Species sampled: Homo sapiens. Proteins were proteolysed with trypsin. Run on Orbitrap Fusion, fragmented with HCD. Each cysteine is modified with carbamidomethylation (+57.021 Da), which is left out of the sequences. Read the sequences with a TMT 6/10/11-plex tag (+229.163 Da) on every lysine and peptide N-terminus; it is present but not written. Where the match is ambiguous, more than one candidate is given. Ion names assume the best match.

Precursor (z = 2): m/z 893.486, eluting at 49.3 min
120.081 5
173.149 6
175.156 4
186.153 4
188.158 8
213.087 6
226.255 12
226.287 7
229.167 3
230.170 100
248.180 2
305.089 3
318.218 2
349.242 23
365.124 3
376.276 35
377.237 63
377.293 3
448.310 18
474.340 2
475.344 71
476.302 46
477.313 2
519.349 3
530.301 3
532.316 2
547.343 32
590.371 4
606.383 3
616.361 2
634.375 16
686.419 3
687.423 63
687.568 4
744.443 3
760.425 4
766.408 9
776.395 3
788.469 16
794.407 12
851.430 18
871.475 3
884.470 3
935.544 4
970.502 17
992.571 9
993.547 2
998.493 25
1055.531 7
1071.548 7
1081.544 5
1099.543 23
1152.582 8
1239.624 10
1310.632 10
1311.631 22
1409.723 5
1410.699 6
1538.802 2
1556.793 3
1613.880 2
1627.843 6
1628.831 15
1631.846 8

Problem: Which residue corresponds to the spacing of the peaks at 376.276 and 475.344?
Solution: Peak-to-peak difference 99.068; matches valine (V), residue mass 99.068.

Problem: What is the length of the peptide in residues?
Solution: 12 residues in total.

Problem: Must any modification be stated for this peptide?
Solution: No, there is none to report.

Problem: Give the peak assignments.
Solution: {"120.081": "imm F", "213.087": "internal-PD", "230.170": "whole tag", "305.089": "internal-SCG", "349.242": "a1+", "376.276": "y1+", "377.237": "b1+", "448.310": "a2+", "475.344": "y2+", "476.302": "b2+", "519.349": "a3+", "547.343": "b3+", "590.371": "y3+", "606.383": "a4+", "616.361": "b4-H2O+", "634.375": "b4+", "687.423": "y4+", "766.408": "a5+", "776.395": "b5-H2O+", "788.469": "y5+", "794.407": "b5+", "851.430": "b6+", "884.470": "precursor-H2O++", "935.544": "y6+", "970.502": "a7+", "992.571": "y7+", "998.493": "b7+", "1071.548": "a8+", "1081.544": "b8-H2O+", "1099.543": "b8+", "1152.582": "y8+", "1239.624": "y9+", "1311.631": "b10+", "1409.723": "y11+", "1410.699": "b11+"}

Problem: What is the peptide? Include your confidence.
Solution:
1. FVASCGFTPDVK (confidence 0.99)

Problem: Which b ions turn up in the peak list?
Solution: b1, b2, b3, b4, b5, b6, b7, b8, b10 and b11.

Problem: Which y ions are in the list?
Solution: y1, y2, y3, y4, y5, y6, y7, y8, y9 and y11.

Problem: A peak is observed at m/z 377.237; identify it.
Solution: The identity of the m/z 377.237 peak is b1+: the first residue (F), charge 1+.